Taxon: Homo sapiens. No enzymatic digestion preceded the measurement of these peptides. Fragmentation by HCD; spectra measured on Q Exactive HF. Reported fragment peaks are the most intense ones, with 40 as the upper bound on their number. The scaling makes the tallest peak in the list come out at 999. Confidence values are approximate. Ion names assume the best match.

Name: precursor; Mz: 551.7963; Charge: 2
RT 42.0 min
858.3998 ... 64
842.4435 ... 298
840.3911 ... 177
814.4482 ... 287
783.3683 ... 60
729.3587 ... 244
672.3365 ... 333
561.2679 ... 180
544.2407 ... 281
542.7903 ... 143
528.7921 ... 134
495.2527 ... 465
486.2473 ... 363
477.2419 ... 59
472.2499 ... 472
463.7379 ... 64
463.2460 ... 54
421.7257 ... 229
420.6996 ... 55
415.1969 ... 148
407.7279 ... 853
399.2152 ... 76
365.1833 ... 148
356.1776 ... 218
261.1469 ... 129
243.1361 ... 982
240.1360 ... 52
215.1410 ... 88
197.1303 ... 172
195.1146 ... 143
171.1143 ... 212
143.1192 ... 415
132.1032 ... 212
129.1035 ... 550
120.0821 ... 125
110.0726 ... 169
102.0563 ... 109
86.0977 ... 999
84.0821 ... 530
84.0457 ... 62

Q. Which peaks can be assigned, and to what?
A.
84.0457: Imm-E-H2O
84.0821: Imm-K-NH3
86.0977: Imm-L/I
102.0563: Imm-E
132.1032: y1
143.1192: GI-CO internal
171.1143: GI internal
243.1361: y2-H2O
261.1469: y2
356.1776: b6-H2O^2+
365.1833: b6^2+
415.1969: b3
421.7257: b7^2+
477.2419: b8-H2O^2+
486.2473: b8^2+
542.7903: precursor-H2O^2+
544.2407: b4
672.3365: b5
729.3587: b6
814.4482: a7
842.4435: b7

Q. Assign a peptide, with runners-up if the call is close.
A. REEEKGIEL
Confidence: secure